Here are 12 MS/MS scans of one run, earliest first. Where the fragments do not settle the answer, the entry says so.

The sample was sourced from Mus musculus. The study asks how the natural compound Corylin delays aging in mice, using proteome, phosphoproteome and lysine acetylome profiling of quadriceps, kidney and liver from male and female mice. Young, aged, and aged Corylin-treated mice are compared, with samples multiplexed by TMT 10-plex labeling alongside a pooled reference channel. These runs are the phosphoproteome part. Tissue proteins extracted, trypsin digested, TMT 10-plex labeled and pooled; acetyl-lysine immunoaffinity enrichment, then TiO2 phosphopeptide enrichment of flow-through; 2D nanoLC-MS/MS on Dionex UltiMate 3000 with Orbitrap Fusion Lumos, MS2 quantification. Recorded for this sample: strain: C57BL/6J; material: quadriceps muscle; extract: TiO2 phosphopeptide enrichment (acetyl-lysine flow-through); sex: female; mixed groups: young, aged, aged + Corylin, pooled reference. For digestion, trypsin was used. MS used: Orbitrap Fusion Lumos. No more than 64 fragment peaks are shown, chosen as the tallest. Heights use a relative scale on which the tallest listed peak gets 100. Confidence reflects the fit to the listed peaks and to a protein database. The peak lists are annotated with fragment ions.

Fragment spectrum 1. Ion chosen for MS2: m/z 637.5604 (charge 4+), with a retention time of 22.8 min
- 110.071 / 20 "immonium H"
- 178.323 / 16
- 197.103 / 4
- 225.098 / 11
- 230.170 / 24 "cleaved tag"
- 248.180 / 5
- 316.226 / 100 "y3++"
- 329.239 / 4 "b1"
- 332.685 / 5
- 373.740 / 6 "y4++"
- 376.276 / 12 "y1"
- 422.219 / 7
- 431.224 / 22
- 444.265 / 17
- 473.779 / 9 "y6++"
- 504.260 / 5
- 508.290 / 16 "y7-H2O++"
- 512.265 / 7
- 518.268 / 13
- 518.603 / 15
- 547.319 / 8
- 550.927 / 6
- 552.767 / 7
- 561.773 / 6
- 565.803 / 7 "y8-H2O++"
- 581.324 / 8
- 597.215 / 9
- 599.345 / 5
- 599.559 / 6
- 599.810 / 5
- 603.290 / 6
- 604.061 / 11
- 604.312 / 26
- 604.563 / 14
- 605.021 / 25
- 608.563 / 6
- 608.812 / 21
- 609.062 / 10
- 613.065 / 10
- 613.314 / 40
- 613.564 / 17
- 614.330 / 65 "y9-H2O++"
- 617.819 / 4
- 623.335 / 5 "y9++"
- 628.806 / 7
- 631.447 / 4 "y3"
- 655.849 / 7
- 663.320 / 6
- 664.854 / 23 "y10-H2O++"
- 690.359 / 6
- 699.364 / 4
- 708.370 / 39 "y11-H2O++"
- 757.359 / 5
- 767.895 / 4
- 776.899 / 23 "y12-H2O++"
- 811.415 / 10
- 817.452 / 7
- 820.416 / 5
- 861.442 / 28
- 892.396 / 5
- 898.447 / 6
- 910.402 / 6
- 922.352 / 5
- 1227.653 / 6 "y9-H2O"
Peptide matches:
#1 [+229.1629]-VMHTQC[+45.9877]HSTPDSAEDVRK[+229.1629] picked at isotope +2: 0.20
#2 [+229.1629]-VMHTQ[+0.9840]C[+45.9877]HSTPDSAEDVRK[+229.1629] picked at isotope +1: 0.15

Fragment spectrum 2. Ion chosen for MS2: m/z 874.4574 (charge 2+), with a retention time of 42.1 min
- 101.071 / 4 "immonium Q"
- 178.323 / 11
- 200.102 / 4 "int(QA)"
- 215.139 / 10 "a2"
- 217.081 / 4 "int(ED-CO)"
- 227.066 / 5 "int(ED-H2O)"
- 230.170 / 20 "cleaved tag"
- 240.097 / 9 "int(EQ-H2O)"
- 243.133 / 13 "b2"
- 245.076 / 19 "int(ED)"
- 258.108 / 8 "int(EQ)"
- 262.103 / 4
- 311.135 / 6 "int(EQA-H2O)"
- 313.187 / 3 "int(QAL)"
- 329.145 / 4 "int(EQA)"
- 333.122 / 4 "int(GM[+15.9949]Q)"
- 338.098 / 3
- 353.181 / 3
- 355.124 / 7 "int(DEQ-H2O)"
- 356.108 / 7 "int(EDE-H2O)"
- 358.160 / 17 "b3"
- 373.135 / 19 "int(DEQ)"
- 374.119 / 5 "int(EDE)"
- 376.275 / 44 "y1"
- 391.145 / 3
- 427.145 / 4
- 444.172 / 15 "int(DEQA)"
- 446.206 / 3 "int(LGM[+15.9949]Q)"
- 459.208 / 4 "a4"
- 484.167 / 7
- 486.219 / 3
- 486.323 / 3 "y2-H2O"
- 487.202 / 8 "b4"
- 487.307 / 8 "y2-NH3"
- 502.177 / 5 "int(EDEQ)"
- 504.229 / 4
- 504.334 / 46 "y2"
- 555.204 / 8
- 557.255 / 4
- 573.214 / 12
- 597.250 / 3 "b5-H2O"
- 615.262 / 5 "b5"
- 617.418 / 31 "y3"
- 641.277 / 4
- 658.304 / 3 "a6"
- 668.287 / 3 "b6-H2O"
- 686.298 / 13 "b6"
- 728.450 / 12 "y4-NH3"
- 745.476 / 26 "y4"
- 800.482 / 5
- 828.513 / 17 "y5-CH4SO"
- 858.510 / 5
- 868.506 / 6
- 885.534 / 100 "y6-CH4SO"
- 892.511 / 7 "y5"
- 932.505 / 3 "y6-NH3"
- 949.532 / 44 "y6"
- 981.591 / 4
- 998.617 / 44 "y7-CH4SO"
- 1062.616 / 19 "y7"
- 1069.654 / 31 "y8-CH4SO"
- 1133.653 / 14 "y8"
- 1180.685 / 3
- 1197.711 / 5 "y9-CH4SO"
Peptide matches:
#1 IEDEQALGM[+15.9949]QLQK[+229.1629]: 0.99

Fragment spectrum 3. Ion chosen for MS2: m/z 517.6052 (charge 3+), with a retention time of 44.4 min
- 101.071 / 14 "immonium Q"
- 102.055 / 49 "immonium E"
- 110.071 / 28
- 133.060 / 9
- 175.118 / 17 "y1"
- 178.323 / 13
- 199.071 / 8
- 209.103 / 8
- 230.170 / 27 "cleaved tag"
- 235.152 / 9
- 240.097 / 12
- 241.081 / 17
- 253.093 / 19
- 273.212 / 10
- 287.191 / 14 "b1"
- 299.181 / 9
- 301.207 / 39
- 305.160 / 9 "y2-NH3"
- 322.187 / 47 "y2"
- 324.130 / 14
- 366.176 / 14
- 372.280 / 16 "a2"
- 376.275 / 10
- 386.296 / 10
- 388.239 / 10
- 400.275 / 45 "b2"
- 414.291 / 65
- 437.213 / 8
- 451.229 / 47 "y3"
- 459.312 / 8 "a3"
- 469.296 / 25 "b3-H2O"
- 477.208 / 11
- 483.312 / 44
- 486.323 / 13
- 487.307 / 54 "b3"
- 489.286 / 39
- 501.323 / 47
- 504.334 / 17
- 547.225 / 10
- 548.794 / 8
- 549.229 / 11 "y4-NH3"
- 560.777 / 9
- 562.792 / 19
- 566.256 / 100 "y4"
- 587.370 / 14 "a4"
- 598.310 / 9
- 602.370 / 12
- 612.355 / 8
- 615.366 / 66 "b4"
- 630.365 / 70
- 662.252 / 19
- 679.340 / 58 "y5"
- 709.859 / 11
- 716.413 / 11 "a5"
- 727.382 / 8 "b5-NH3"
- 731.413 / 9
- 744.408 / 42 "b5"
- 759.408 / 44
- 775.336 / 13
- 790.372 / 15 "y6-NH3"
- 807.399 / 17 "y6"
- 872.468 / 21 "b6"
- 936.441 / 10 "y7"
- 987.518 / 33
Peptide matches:
#1 [+229.1629]-GLSQEQLN[+0.9840]EFR: 0.99

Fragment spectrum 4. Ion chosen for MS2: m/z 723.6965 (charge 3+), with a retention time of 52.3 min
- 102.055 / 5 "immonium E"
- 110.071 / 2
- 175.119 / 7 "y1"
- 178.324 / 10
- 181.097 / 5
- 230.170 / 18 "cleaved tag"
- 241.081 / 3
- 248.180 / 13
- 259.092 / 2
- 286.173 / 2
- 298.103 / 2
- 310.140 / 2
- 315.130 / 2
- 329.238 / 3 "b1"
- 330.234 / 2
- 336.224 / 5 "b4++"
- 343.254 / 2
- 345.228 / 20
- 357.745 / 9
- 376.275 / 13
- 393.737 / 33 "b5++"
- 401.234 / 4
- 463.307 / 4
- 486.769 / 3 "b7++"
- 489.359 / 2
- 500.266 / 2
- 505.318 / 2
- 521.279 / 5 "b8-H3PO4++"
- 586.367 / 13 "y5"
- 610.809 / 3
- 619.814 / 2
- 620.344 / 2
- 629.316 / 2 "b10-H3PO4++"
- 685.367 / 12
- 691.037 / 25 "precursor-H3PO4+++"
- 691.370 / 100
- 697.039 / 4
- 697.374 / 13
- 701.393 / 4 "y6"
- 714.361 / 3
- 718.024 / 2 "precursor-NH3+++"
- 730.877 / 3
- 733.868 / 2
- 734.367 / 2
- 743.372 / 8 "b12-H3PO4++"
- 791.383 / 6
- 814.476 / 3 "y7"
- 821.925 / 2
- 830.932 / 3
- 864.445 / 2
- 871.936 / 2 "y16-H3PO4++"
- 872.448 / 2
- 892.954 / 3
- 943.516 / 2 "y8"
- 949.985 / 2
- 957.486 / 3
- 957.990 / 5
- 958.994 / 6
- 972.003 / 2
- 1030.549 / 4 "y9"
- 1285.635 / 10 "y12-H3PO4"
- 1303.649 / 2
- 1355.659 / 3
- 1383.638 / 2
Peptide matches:
#1 [+229.1629]-VVSRN[+0.9840]GES[+79.9663]SELDLQGIR: 0.90

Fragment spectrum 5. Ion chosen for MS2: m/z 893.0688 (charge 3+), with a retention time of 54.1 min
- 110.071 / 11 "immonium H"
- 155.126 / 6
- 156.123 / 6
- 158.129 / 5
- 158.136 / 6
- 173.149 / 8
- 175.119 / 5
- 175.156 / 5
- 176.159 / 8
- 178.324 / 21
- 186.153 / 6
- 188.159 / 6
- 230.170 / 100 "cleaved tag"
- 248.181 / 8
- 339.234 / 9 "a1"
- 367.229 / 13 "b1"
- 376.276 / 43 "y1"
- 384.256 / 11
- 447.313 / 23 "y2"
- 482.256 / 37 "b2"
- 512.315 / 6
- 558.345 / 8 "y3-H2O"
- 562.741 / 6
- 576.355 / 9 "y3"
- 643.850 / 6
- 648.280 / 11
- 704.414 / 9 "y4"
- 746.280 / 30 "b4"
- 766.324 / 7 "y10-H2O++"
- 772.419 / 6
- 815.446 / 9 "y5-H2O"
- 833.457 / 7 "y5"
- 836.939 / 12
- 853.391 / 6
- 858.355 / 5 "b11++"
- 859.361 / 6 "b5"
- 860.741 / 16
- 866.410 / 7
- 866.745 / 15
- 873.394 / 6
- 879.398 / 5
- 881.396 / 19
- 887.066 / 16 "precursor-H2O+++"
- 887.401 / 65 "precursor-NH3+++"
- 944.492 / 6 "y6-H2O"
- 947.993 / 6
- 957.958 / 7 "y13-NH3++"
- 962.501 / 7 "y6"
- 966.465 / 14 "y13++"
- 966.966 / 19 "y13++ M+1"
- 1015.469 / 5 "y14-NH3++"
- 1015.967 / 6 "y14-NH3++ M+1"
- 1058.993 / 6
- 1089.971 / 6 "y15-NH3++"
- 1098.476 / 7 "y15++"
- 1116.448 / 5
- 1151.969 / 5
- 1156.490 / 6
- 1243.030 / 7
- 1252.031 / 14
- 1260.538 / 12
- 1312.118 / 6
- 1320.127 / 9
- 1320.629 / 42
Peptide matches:
#1 [+229.1629]-HDC[+45.9877]DLLREQYEEEQEAK[+229.1629] + a calcium ion in place of two protons (+37.947 Da) (site open): 0.90

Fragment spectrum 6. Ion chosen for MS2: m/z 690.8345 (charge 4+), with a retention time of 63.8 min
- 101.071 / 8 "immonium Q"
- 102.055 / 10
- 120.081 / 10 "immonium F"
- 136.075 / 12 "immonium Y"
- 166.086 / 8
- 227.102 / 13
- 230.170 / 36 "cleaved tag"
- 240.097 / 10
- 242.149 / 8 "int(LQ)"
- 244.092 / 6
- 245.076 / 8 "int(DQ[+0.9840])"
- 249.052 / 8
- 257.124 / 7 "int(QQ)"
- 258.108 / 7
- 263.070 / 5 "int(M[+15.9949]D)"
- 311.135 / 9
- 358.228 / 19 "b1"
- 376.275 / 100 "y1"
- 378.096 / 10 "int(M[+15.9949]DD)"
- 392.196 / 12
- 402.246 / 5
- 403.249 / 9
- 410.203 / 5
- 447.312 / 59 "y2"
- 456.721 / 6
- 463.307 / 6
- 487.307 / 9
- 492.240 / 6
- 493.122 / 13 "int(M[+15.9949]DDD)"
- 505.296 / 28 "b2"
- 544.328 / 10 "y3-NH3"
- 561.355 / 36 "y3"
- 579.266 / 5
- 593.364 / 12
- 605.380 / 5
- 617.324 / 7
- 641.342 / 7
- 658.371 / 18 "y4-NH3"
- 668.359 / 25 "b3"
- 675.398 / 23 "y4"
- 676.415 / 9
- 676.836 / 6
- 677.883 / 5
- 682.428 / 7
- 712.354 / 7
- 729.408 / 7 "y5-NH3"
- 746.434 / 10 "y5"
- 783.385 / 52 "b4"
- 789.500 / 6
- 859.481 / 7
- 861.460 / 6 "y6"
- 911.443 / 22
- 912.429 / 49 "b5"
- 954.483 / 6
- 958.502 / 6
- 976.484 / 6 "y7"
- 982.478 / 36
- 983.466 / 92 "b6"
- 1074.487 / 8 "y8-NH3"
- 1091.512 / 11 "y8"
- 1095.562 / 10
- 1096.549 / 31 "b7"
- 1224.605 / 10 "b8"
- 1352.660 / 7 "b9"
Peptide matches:
#1 [+229.1629]-QFYDQ[+0.9840]ALQQAVM[+15.9949]DDDANNAK[+229.1629]: 0.95

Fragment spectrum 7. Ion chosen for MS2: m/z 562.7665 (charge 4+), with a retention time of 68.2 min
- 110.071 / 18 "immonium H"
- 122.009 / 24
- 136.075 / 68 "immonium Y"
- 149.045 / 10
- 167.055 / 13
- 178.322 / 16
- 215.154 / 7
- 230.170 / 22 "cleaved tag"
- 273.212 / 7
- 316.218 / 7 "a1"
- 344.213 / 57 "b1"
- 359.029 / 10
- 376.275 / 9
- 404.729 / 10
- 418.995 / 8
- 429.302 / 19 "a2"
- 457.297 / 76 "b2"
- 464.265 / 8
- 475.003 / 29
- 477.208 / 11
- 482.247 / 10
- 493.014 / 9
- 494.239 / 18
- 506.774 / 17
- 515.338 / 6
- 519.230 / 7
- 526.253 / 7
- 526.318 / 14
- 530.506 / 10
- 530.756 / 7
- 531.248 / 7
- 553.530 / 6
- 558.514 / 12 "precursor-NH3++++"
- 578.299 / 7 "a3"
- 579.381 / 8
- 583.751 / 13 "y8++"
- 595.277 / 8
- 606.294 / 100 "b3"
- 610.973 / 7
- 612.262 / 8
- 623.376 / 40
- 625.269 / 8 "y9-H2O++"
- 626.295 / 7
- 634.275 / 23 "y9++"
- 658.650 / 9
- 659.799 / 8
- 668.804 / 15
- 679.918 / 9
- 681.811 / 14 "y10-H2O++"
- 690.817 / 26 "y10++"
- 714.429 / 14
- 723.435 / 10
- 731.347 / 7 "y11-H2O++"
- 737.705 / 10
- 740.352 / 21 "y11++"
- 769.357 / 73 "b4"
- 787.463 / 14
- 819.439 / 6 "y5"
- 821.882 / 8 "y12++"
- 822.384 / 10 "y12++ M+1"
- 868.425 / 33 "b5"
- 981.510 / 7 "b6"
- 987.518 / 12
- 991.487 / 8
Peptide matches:
#1 [+229.1629]-NIC[+45.9877]YVITHGDAK[+229.1629]DQE and a calcium ion in place of two protons (+37.947 Da), position not fixed by the fragments: 0.90

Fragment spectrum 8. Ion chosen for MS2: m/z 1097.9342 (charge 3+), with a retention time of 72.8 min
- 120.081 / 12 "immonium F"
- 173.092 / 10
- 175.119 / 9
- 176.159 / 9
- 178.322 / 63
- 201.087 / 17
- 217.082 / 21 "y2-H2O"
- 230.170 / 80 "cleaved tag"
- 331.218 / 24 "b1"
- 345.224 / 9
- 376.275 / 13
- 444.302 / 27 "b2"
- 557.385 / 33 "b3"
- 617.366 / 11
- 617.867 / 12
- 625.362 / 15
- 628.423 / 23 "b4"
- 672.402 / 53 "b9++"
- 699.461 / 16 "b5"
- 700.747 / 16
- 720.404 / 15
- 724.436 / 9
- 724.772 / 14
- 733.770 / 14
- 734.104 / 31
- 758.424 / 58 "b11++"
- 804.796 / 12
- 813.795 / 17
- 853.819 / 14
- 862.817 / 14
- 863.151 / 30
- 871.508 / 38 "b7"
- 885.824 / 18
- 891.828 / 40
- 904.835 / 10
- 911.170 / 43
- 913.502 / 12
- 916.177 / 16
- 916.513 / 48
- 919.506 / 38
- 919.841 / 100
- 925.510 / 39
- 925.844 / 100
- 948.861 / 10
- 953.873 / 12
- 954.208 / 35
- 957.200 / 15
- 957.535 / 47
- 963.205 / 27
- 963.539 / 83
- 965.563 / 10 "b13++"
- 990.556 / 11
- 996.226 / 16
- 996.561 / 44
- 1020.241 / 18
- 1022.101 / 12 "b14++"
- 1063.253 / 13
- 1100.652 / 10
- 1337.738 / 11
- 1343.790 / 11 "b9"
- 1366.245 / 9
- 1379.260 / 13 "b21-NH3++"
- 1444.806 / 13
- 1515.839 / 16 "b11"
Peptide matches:
#1 [+229.1629]-TLLAAGDK[+229.1629]DGDGK[+229.1629]IGVEEFS[-18.0106]TLVAES: 0.15
#2 [+229.1629]-TLLAAGDK[+229.1629]DGDGK[+229.1629]IGVEEFSTLVAES[-18.0106]: 0.05
#3 [+229.1629]-TLLAAGDK[+229.1629]DGDGK[+229.1629]IGVEEFST[-18.0106]LVAES: 0.05

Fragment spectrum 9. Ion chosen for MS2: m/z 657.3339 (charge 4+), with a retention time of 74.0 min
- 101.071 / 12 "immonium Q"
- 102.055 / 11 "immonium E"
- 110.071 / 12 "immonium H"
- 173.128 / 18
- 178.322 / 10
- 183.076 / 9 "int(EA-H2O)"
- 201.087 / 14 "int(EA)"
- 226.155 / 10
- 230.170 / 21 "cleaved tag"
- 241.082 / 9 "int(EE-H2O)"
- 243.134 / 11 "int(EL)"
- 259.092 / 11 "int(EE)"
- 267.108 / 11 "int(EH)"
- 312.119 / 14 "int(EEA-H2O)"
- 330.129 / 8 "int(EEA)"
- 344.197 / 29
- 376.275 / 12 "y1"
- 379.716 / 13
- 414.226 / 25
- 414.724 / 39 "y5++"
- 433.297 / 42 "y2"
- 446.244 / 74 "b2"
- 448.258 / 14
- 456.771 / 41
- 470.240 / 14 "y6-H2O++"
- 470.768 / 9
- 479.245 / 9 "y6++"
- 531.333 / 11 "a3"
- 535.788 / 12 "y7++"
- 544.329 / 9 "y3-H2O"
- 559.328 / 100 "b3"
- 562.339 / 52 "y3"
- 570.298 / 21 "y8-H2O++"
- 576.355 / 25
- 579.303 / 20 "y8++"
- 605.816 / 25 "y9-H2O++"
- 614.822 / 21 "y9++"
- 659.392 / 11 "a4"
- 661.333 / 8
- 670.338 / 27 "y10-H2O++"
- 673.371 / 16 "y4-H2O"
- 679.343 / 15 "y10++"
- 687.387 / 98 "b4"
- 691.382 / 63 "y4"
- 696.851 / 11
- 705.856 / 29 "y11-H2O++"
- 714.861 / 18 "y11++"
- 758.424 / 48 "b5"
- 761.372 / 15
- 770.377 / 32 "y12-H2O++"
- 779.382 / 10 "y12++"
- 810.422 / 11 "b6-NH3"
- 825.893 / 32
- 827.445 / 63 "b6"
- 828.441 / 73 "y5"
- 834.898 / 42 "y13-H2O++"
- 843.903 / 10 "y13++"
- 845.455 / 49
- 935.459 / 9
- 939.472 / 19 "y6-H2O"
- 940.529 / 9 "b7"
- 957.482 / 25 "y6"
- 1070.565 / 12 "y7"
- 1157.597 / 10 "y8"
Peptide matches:
#1 [+229.1629]-SELQAS[-18.0106]LEEAEASLEHEEGK[+229.1629]: 0.45
#2 [+229.1629]-SELQASLEEAE[-18.0106]ASLEHEEGK[+229.1629]: 0.10
#3 [+229.1629]-SELQASLEE[-18.0106]AEASLEHEEGK[+229.1629]: 0.10
#4 [+229.1629]-SELQASLEEAEAS[-18.0106]LEHEEGK[+229.1629]: 0.10

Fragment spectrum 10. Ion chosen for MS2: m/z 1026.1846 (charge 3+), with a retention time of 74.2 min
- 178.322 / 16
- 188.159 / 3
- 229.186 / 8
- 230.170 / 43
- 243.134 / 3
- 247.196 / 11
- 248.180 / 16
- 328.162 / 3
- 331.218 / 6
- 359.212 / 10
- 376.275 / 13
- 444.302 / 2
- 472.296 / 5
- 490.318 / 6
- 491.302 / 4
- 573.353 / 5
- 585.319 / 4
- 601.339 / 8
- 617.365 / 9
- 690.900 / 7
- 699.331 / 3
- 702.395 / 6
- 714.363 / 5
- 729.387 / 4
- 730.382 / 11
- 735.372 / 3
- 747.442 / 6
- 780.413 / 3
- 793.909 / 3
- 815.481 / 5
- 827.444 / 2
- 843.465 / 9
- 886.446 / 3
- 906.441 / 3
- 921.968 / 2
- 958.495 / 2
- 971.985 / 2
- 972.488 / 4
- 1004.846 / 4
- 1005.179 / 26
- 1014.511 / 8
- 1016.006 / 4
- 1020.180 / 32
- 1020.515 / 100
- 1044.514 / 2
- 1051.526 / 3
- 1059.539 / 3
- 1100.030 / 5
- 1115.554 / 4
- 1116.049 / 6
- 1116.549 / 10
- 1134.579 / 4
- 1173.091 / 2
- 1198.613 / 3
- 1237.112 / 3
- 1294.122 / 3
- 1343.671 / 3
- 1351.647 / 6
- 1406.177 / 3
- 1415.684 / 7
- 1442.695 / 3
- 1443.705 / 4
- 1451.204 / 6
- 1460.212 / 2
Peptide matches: unknown

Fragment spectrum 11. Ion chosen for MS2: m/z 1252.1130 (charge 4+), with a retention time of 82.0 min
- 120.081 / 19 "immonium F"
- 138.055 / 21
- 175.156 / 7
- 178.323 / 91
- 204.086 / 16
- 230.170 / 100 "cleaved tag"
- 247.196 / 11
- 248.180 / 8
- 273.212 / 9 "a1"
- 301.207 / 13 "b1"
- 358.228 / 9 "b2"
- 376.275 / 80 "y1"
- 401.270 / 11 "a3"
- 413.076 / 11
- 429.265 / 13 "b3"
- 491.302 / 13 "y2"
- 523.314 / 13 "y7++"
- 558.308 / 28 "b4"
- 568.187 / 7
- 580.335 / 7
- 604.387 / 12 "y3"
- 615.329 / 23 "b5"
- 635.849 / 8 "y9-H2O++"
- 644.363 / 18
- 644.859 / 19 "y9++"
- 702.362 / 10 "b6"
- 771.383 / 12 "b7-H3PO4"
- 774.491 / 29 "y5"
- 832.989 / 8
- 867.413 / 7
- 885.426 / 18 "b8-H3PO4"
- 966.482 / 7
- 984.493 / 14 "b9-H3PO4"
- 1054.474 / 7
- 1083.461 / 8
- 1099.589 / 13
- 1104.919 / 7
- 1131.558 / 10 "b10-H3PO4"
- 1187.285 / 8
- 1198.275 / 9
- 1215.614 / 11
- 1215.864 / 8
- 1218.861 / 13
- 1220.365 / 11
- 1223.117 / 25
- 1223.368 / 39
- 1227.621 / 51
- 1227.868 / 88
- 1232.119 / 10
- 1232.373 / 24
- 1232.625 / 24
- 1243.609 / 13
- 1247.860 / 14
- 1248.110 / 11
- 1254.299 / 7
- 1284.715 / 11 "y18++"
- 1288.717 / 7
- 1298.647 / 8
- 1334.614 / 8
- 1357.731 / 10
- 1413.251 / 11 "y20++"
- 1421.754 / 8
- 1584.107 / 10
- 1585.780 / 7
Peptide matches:
#1 [+229.1629]-AGAEGSS[+79.9663]NVFSMFDQTQIQEFK[+229.1629]EAFTVIDQN[+0.9840]RDGIIDK[+229.1629] picked at isotope +1: 0.65
#2 [+229.1629]-AGAEGSS[+79.9663]NVFSMFDQTQIQEFK[+229.1629]EAFTVIDQ[+0.9840]NRDGIIDK[+229.1629] picked at isotope +1: 0.15

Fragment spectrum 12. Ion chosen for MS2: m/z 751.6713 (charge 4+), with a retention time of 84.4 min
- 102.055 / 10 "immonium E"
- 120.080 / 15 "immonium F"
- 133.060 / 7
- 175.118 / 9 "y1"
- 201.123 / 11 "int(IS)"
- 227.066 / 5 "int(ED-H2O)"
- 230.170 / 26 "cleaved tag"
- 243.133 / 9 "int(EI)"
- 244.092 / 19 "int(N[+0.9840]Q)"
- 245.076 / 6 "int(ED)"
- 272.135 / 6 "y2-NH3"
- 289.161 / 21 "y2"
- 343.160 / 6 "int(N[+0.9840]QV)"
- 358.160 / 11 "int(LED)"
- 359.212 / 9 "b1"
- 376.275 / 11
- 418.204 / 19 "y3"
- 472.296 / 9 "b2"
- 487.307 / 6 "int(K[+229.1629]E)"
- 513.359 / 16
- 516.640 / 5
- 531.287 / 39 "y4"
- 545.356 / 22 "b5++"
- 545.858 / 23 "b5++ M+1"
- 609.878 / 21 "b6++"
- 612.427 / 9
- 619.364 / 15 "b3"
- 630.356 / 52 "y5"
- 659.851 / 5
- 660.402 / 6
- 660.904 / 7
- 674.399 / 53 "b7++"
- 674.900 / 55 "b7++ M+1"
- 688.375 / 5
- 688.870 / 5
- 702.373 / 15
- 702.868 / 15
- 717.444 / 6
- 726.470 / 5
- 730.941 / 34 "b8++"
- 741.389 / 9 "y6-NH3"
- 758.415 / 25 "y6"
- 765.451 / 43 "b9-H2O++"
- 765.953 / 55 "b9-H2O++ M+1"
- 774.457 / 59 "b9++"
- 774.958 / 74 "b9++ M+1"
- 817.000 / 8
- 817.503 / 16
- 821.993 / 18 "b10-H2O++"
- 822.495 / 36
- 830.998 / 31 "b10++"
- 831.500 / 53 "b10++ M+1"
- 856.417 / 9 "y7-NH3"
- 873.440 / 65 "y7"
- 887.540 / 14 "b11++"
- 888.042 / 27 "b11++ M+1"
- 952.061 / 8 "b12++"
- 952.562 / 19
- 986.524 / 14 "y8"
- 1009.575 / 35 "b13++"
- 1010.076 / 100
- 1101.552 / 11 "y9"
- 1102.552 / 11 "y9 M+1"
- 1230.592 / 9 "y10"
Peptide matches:
#1 [+229.1629]-ELFLK[+229.1629]EEISLLEDLN[+0.9840]QVIENR: 0.95